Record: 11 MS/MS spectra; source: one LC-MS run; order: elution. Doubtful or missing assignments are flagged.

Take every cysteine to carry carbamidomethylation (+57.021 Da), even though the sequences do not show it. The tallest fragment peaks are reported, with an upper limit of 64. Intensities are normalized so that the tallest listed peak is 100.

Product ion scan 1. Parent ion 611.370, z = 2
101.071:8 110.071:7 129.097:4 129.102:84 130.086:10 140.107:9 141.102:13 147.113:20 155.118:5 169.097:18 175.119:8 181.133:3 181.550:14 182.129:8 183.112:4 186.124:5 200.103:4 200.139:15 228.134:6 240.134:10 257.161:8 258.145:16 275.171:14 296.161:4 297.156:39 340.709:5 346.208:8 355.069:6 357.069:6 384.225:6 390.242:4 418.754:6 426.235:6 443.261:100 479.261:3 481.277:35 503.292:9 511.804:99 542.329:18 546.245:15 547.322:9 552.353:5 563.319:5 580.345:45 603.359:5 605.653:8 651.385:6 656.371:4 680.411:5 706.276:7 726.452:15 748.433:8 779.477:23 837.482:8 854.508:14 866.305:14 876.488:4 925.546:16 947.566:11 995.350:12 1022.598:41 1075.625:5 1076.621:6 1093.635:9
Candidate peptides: {"KAPAQK[+56.0262]VPAQK": "90%"}
Matched peaks: [(147.113, "y1"), (275.171, "y2"), (346.208, "y3"), (443.261, "y4"), (542.329, "y5"), (726.452, "y6"), (854.508, "y7"), (925.546, "y8"), (1022.598, "y9"), (511.804, "y9²⁺"), (1093.635, "y10"), (547.322, "y10²⁺"), (200.139, "b2"), (680.411, "b6"), (340.709, "b6²⁺"), (779.477, "b7"), (390.242, "b7²⁺"), (947.566, "b9"), (1075.625, "b10"), (129.102, "y1-H2O"), (130.086, "y1-NH3"), (257.161, "y2-H2O"), (258.145, "y2-NH3"), (426.235, "y4-NH3"), (837.482, "y7-NH3"), (503.292, "y9-NH3²⁺"), (182.129, "b2-H2O"), (183.112, "b2-NH3"), (479.261, "b5-NH3"), (240.134, "b5-NH3²⁺"), (141.102, "internal-AP-CO"), (169.097, "internal-AP"), (200.103, "internal-AQ"), (297.156, "internal-PAQ"), (384.225, "internal-AQK[+56.0262]"), (481.277, "internal-PAQK[+56.0262]"), (580.345, "internal-PAQK[+56.0262]V"), (101.071, "immonium Q"), (1076.621, "b10+i")]

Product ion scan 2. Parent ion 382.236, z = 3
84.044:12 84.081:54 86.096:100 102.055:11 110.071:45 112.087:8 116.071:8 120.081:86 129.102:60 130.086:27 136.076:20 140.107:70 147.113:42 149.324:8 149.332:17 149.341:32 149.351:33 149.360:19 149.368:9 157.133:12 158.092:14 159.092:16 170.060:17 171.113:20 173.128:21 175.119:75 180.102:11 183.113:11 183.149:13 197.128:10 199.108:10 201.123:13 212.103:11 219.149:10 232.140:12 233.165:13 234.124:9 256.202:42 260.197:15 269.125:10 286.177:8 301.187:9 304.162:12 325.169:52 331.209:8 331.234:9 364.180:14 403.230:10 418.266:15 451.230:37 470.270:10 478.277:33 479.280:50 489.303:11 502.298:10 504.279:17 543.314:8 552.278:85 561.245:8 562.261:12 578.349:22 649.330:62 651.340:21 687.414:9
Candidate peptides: {"TK[+56.0262]KELASALK": "60%", "TKK[+56.0262]ELASALK": "15%"}
These differ only in where the modification sits.
Matched peaks, taking the likeliest candidate: [(147.113, "y1"), (260.197, "y2"), (331.234, "y3"), (418.266, "y4"), (489.303, "y5"), (286.177, "b2"), (543.314, "b4"), (129.102, "y1-H2O"), (130.086, "y1-NH3"), (201.123, "y4-NH3²⁺"), (84.044, "immonium E-H2O"), (84.081, "immonium K-NH3"), (86.096, "immonium L/I"), (102.055, "immonium E")]

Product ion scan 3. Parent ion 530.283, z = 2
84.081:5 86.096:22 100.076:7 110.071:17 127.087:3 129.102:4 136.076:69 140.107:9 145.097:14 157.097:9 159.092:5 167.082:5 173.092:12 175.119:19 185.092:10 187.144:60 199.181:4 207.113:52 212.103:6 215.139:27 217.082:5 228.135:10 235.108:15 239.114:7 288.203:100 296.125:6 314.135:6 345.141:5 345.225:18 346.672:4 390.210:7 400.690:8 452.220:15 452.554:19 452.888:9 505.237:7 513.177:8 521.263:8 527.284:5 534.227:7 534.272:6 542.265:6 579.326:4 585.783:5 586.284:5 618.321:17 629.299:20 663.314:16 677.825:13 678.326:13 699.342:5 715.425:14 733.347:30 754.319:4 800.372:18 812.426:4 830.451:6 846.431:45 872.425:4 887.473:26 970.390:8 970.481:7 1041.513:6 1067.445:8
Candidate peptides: {"ATGDWK[+56.0262]GLR": "90%"}
Matched peaks: [(175.119, "y1"), (288.203, "y2"), (345.225, "y3"), (715.425, "y5"), (830.451, "y6"), (887.473, "y7"), (173.092, "b2"), (345.141, "b4"), (212.103, "b3-H2O"), (145.097, "a2"), (86.096, "immonium L/I"), (159.092, "immonium W")]

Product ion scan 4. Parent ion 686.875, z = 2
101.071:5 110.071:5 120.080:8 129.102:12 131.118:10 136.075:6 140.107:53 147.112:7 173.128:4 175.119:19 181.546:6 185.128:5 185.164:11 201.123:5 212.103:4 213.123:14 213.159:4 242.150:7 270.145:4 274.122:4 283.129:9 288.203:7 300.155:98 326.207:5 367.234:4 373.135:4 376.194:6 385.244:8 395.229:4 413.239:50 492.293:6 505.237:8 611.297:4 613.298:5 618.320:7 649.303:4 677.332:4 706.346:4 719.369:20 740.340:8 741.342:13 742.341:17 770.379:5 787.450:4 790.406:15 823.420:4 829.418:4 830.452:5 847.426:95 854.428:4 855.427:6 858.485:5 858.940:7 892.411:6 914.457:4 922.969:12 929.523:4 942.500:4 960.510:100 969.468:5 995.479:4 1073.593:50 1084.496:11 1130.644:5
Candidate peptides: {"DK[+56.0262]ILGATIENSR": "90%"}
Matched peaks: [(175.119, "y1"), (376.194, "y3"), (505.237, "y4"), (618.320, "y5"), (719.369, "y6"), (790.406, "y7"), (847.426, "y8"), (960.510, "y9"), (1073.593, "y10"), (300.155, "b2"), (413.239, "b3"), (829.418, "y8-H2O"), (942.500, "y9-H2O"), (283.129, "b2-NH3"), (395.229, "b3-H2O"), (385.244, "a3"), (242.150, "internal-LGA")]

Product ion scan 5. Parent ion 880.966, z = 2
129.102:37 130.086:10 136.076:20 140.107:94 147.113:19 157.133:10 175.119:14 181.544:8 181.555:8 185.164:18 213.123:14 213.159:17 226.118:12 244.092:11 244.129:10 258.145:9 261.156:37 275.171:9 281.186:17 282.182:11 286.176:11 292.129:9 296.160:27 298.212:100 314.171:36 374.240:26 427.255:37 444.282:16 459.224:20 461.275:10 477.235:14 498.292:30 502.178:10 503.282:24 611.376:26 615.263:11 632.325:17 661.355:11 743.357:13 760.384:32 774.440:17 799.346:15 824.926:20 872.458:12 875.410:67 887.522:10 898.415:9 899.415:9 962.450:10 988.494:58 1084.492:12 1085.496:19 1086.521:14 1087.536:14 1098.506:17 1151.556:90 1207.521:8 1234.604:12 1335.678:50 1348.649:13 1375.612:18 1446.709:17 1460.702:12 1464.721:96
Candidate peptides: unknown

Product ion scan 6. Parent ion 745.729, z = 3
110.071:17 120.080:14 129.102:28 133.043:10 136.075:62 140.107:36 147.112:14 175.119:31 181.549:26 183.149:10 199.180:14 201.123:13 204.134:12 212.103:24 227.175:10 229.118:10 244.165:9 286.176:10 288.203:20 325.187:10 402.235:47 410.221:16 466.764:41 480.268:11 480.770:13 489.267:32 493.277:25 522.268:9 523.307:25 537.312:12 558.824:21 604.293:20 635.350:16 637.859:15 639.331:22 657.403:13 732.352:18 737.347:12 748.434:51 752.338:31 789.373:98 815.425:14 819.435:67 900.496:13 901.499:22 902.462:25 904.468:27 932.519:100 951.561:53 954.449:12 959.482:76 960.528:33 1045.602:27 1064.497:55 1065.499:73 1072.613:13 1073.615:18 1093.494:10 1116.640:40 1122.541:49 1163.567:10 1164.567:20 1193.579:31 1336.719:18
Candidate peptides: {"K[+56.0262]AHEILPNLVCCSAK[+56.0262]NLR": "65%"}
Matched peaks: [(175.119, "y1"), (288.203, "y2"), (657.403, "y5"), (904.468, "y7"), (1064.497, "y8"), (1163.567, "y9"), (522.268, "b4"), (635.350, "b5"), (748.434, "b6"), (480.268, "b8²⁺"), (1072.613, "b9"), (110.071, "immonium H"), (133.043, "immonium C(cam)"), (480.770, "b8²⁺+i"), (1065.499, "y8+i")]

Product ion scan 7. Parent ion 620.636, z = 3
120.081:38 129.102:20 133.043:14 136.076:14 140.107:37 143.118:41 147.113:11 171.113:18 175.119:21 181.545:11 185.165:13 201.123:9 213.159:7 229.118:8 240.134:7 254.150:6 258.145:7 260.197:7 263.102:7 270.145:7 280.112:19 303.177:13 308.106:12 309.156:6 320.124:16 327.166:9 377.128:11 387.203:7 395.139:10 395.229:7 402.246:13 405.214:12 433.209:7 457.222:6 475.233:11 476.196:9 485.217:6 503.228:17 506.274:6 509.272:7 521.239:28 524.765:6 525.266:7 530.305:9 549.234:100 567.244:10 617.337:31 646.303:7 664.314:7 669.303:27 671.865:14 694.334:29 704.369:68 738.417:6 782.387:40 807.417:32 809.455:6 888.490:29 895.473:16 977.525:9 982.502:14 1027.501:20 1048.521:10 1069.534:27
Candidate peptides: {"CFSVLGFCK[+56.0262]SSQVQR selected as M+1": "90%"}
Matched peaks: [(175.119, "y1"), (303.177, "y2"), (402.246, "y3"), (530.305, "y4"), (617.337, "y5"), (704.369, "y6"), (888.490, "y7"), (1048.521, "y8"), (524.765, "y8²⁺"), (308.106, "b2"), (395.139, "b3"), (664.314, "b6"), (377.128, "b3-H2O"), (476.196, "b4-H2O"), (646.303, "b6-H2O"), (133.043, "a1"), (280.112, "a2"), (120.081, "immonium F"), (525.266, "y8²⁺+i")]

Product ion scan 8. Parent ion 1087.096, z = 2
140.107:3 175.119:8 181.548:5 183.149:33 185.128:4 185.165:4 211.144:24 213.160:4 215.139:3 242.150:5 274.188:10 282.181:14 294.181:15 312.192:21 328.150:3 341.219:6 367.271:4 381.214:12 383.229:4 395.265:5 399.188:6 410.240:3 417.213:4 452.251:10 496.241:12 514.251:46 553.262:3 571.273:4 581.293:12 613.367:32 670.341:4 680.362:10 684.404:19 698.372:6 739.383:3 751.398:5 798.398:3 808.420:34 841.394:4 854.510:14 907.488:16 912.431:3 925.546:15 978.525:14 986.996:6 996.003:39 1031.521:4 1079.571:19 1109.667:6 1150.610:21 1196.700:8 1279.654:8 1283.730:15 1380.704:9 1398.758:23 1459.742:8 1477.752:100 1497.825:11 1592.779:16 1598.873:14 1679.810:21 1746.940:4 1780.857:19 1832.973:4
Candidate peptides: {"VLQSFTVDSSK[+56.0262]AGLAPLEVR": "90%"}
Matched peaks: [(175.119, "y1"), (274.188, "y2"), (613.367, "y5"), (684.404, "y6"), (854.510, "y8"), (925.546, "y9"), (1109.667, "y10"), (1196.700, "y11"), (1283.730, "y12"), (1398.758, "y13"), (1497.825, "y14"), (1598.873, "y15"), (1832.973, "y17"), (213.160, "b2"), (341.219, "b3"), (410.240, "b4-H2O"), (185.165, "a2"), (242.150, "internal-AGL"), (282.181, "internal-LAP"), (395.265, "internal-LAPL")]

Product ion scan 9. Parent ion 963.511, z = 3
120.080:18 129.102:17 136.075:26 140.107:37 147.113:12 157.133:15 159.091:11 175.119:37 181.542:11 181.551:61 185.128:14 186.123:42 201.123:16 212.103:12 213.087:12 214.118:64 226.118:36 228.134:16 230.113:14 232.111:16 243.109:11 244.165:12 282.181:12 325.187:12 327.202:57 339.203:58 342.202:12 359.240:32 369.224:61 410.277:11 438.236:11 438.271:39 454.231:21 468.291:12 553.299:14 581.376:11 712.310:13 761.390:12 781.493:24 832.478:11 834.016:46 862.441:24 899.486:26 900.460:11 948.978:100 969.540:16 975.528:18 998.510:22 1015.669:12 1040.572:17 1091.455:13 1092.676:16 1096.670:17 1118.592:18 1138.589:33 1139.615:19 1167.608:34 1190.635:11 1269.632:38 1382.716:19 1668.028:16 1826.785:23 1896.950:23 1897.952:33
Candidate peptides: {"NVLLDPQLVPGGGASEMAVAHALTEK[+56.0262]SK": "35%"}
Matched peaks: [(147.113, "y1"), (832.478, "y7"), (969.540, "y8"), (1040.572, "y9"), (1896.950, "y19"), (948.978, "y19²⁺"), (998.510, "y20²⁺"), (1167.608, "y23²⁺"), (214.118, "b2"), (327.202, "b3"), (129.102, "y1-H2O"), (201.123, "y3-NH3²⁺"), (186.123, "a2"), (212.103, "internal-PGG"), (243.109, "internal-GGGA"), (339.203, "internal-PQL"), (342.202, "internal-LLD"), (438.271, "internal-PQLV"), (454.231, "internal-LDPQ"), (1897.952, "y19+i")]

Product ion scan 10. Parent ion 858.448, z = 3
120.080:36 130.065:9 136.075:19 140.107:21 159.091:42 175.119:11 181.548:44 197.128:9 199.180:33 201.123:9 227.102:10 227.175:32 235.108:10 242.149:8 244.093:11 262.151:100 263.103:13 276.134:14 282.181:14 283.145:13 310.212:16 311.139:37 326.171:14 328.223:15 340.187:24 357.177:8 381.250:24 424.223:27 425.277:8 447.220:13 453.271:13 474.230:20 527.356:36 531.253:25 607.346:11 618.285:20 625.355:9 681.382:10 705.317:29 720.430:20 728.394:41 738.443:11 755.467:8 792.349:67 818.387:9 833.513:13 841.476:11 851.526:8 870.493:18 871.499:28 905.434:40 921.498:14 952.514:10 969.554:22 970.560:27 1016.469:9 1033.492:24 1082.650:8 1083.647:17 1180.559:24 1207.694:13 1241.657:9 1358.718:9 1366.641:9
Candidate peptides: {"LLTAPELILDQWFQLSSSGPN[+0.9840]SR": "99%"}
Matched peaks: [(175.119, "y1"), (262.151, "y2"), (474.230, "y4"), (531.253, "y5"), (618.285, "y6"), (705.317, "y7"), (792.349, "y8"), (905.434, "y9"), (1033.492, "y10"), (1180.559, "y11"), (1366.641, "y12"), (227.175, "b2"), (328.223, "b3"), (625.355, "b6"), (738.443, "b7"), (851.526, "b8"), (1207.694, "b11"), (1016.469, "y10-NH3"), (310.212, "b3-H2O"), (381.250, "b4-H2O"), (607.346, "b6-H2O"), (720.430, "b7-H2O"), (833.513, "b8-H2O"), (199.180, "a2"), (201.123, "internal-LS"), (227.102, "internal-PE"), (242.149, "internal-QL"), (244.093, "internal-DQ"), (276.134, "internal-FQ"), (340.187, "internal-PEL"), (357.177, "internal-LDQ"), (453.271, "internal-PELI"), (681.382, "internal-PELILD"), (120.080, "immonium F"), (159.091, "immonium W")]

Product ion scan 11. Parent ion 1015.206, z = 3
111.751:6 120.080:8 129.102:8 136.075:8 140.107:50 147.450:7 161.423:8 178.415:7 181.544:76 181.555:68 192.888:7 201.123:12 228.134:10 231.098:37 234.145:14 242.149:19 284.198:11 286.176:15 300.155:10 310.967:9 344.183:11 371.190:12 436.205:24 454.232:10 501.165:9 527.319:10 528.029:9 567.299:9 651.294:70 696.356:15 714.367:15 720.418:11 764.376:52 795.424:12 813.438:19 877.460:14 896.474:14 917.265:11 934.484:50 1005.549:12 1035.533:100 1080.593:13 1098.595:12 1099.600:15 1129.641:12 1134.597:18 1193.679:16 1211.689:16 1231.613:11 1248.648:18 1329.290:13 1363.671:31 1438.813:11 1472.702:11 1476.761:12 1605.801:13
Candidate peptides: {"TELADK[+56.0262]VTK[+56.0262]LQVELDNVTGLLSQSDSK": "90%"}
Matched peaks: [(234.145, "y2"), (436.205, "y4"), (651.294, "y6"), (764.376, "y7"), (877.460, "y8"), (934.484, "y9"), (1035.533, "y10"), (1134.597, "y11"), (1248.648, "y12"), (1363.671, "y13"), (1476.761, "y14"), (1605.801, "y15"), (231.098, "b2"), (344.183, "b3"), (714.367, "b6"), (813.438, "b7"), (1098.595, "b9"), (1211.689, "b10"), (1438.813, "b12"), (129.102, "y1-H2O"), (1231.613, "y12-NH3"), (696.356, "b6-H2O"), (795.424, "b7-H2O"), (896.474, "b8-H2O"), (1080.593, "b9-H2O"), (1193.679, "b10-H2O"), (201.123, "internal-VT"), (228.134, "internal-QV"), (242.149, "internal-LQ"), (284.198, "internal-K[+56.0262]V"), (286.176, "internal-TK[+56.0262]"), (300.155, "internal-DK[+56.0262]"), (371.190, "internal-ADK[+56.0262]"), (527.319, "internal-TK[+56.0262]LQ"), (1099.600, "b9+i")]

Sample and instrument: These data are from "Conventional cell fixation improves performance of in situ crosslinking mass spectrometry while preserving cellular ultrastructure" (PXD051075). Species listed for the study: Escherichia coli and Homo sapiens. Recorded for this sample: strain: A549; material: cells; treatment: 4% formaldehyde fixation; dose: 1 mM labeling reagent; time: 30 min labeling; medium: Ham's F-12K with 10% FBS. Protein digestion was performed with trypsin. Recorded with HCD fragmentation (instrument: Orbitrap Eclipse).